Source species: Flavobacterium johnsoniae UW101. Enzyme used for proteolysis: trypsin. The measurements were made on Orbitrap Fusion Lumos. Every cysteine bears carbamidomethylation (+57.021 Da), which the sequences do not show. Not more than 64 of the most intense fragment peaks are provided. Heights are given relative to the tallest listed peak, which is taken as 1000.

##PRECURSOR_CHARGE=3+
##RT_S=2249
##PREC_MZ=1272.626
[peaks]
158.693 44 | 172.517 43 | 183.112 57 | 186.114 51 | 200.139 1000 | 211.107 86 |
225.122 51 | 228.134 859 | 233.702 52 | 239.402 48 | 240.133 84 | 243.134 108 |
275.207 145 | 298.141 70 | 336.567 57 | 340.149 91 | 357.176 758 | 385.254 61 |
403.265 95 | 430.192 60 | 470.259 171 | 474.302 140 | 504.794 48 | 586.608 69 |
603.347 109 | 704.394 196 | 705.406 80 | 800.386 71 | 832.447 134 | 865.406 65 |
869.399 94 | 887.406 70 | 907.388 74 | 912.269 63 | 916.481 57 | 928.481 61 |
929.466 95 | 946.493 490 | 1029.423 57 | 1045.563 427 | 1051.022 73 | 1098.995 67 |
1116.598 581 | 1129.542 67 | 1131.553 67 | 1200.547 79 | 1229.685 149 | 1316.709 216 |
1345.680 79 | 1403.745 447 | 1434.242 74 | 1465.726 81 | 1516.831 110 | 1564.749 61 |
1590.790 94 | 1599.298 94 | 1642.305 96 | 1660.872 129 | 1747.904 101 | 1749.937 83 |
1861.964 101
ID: NIELSDNTLQM[+15.9949]M[+15.9949]KLQYNSGSISSLAVNQTEAQKK (firm)
Chemical formula: C159H267N45O59S2 | Matched intensity: 77% | Source protein: RND efflux system, outer membrane lipoprotein, NodT family (Fjoh_3226, A5FEY6)
Labelled peaks: {"200.139": "a2", "211.107": "b2-NH3", "225.122": "internal-IE-H2O", "228.134": "b2", "243.134": "internal-IE", "275.207": "y2", "340.149": "b3-NH3", "357.176": "b3", "385.254": "y3-H2O", "403.265": "y3", "430.192": "internal-LSDN", "470.259": "b4", "474.302": "y4", "603.347": "y5", "704.394": "y6", "832.447": "y7", "869.399": "b8-H2O", "887.406": "b8", "928.481": "y8-H2O", "929.466": "y8-NH3", "946.493": "y8", "1045.563": "y9", "1116.598": "y10", "1229.685": "y11", "1316.709": "y12", "1403.745": "y13", "1516.831": "y14", "1660.872": "y16", "1747.904": "y17", "1861.964": "y18"}